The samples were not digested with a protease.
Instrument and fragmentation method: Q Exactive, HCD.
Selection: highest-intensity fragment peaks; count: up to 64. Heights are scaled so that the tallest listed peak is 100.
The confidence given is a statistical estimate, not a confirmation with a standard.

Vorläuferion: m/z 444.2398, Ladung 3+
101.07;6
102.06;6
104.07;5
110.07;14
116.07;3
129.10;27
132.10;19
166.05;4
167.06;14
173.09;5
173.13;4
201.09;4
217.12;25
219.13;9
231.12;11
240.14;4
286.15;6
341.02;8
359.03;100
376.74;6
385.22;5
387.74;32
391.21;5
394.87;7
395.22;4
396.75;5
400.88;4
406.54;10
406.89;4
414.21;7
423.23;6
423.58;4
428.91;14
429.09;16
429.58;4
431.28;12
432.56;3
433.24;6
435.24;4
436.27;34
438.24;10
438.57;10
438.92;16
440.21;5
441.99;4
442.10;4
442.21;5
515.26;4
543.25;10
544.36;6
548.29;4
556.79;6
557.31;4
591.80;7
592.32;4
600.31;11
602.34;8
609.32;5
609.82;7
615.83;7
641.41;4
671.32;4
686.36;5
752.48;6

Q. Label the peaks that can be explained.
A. 132.10 y1, 219.13 y2, 286.15 b2, 414.21 b3, 543.25 b4, 671.32 b5, 556.79 b9++, 600.31 b10++, 548.29 b9-NH3++, 591.80 b10-NH3++, 438.24 parent-H2O+++, 438.57 parent-NH3+++, 101.07 immonium Q, 102.06 immonium E

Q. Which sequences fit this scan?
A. REQEQKKANSL - firm

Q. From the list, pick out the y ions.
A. y1 and y2.

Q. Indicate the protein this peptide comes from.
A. Max-binding protein MNT (MNT, Q99583), residues 36 to 46.

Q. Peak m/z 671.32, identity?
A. You are looking at b5 at m/z 671.32, which corresponds to the first 5 residues (REQEQ), charge 1+.